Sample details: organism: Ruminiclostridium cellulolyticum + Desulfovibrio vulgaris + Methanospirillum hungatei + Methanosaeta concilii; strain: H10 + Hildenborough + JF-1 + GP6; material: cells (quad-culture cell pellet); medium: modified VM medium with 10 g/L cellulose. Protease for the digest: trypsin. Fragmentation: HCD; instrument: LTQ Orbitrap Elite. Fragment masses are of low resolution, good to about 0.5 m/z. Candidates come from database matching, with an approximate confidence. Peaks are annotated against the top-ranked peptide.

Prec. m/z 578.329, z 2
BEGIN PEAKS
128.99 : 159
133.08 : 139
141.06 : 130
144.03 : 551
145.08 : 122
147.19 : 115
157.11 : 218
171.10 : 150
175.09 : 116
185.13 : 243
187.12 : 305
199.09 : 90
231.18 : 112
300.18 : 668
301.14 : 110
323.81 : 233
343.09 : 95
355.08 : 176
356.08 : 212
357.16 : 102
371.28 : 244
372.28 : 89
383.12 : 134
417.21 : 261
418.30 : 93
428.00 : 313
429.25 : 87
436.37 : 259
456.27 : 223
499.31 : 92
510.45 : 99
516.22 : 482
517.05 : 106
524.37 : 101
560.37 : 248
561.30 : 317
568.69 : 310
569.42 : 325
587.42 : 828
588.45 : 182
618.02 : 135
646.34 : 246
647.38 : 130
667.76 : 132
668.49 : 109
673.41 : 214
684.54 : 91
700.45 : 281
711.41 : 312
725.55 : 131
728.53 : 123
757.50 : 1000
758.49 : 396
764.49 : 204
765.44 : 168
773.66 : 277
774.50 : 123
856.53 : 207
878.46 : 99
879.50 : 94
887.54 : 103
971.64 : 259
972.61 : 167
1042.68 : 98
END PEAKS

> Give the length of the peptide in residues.
12 residues long.

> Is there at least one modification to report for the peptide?
No modification to report.

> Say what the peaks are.
175.09  y1 +R
417.21  y4 +GNA
516.22  y5 +V
587.42  y6 +A
700.45  y7 +I
757.50  y8 +G
856.53  y9 +V
971.64  y10 +D
1042.68  y11 +A
185.13  b2 +LA
300.18  b3 +D
456.27  b5 +VG
499.31  y5-NH3
371.28  a4
157.11  y1-H2O or a2
418.30  y4 M+1
517.05  y5 M+1
588.45  y6 M+1
758.49  y8 M+1
972.61  y10 M+1

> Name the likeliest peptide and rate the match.
LADVGIAVGNAR
Confidence in the match: 99%